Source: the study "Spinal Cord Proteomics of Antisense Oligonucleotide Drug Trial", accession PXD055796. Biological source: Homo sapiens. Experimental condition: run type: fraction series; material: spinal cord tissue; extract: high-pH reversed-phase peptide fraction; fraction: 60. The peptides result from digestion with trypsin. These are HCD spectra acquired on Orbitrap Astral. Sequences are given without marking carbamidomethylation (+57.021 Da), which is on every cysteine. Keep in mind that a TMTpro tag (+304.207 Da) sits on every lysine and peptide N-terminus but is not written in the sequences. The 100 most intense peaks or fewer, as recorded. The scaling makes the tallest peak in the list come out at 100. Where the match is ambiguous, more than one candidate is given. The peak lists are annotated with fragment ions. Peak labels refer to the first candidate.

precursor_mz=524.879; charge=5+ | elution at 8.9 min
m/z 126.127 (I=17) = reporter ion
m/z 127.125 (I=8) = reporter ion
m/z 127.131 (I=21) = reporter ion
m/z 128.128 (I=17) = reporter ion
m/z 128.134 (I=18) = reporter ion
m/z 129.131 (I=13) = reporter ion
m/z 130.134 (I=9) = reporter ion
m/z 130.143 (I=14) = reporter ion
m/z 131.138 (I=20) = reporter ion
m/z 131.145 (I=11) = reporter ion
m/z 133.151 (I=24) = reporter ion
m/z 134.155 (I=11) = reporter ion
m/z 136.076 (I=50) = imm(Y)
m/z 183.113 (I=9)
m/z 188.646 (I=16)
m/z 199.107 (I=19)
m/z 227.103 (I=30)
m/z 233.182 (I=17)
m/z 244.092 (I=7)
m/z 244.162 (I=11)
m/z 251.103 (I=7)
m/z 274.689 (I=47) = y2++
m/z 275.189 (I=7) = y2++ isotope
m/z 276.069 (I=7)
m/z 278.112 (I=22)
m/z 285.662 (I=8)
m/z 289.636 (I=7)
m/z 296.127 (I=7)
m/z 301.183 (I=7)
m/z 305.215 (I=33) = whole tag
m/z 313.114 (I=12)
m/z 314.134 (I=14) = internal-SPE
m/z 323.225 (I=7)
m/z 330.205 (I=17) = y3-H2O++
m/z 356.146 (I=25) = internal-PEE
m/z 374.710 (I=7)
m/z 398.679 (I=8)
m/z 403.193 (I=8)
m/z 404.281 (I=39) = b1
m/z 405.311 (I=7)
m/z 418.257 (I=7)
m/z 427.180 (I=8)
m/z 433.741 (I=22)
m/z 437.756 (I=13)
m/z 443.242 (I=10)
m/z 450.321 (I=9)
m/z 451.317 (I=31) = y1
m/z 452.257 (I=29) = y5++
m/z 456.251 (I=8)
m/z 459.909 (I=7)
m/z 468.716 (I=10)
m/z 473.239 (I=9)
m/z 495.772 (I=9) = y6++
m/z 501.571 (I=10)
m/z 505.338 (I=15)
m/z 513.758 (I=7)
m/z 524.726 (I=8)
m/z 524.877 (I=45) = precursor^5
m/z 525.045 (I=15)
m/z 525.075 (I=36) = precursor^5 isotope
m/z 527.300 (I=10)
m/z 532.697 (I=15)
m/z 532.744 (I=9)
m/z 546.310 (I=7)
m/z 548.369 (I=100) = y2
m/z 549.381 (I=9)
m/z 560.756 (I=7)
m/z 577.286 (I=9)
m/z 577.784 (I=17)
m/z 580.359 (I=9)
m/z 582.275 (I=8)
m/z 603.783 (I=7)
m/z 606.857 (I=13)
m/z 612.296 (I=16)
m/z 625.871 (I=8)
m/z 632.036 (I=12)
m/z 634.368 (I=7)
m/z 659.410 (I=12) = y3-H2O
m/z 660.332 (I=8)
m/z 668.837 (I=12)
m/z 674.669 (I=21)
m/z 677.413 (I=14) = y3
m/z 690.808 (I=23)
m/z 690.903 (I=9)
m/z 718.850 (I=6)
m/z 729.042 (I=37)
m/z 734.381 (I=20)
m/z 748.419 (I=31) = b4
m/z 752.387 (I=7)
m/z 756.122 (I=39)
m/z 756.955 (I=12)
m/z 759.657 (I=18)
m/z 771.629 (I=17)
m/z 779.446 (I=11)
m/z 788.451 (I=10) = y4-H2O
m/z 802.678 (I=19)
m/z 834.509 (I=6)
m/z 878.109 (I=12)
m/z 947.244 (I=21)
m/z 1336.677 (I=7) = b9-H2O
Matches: {"VTNEYNESLLYSPEEPK": "very high"}
Elemental formula: C105[13C]14H184N22[15N]4O39
Intensity explained: 47%
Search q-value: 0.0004
Source protein: NAD kinase 2, mitochondrial (NADK2, Q4G0N4)
Taxon: Homo sapiens
Neutral mass: 2619.359 Da
Residues the ladder does not order: T2-E4, Y5-Y11, P13-E14